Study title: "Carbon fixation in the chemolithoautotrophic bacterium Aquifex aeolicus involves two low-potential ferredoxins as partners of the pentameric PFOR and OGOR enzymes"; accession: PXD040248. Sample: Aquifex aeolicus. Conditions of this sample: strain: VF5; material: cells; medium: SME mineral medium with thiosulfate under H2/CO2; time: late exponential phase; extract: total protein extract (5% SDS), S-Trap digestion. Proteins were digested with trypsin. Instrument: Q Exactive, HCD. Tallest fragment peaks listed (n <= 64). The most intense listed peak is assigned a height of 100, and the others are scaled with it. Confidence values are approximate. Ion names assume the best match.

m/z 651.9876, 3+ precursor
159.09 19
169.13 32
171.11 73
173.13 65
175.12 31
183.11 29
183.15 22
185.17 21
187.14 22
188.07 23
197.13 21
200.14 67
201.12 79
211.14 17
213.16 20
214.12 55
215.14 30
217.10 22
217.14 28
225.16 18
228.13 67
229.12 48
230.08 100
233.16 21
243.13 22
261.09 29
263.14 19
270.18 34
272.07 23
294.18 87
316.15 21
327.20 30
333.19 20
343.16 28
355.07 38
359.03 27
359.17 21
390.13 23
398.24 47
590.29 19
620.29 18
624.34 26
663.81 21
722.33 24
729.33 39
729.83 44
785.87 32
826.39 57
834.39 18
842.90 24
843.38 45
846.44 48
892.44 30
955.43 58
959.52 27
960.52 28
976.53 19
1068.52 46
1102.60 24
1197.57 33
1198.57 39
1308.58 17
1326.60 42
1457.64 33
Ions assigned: {"171.11": "b2", "270.18": "b3", "294.18": "y2", "327.20": "internal LVN", "359.17": "internal NLM", "390.13": "internal MEE", "590.29": "y10-H2O++", "624.34": "y5", "663.81": "y11++", "722.33": "y6-NH3", "729.33": "y12++", "729.83": "y12++ isotope", "785.87": "y13++", "826.39": "y7", "834.39": "y14-NH3++", "842.90": "y14++", "892.44": "y15++", "955.43": "y8", "1068.52": "y9", "1197.57": "y10", "1198.57": "b11-NH3", "1308.58": "y11-H2O", "1326.60": "y11", "1457.64": "y12"}
Rank 1: GLVNLMEELESDSKDFK (confidence 99%)
Mods: none | Formula: C84H136N20O31S | Share of listed intensity explained: 39% | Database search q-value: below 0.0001 | From protein: Isoprenyl transferase (uppS, O67291) | Position in protein: 107-123 | Neutral mass: 1952.941 Da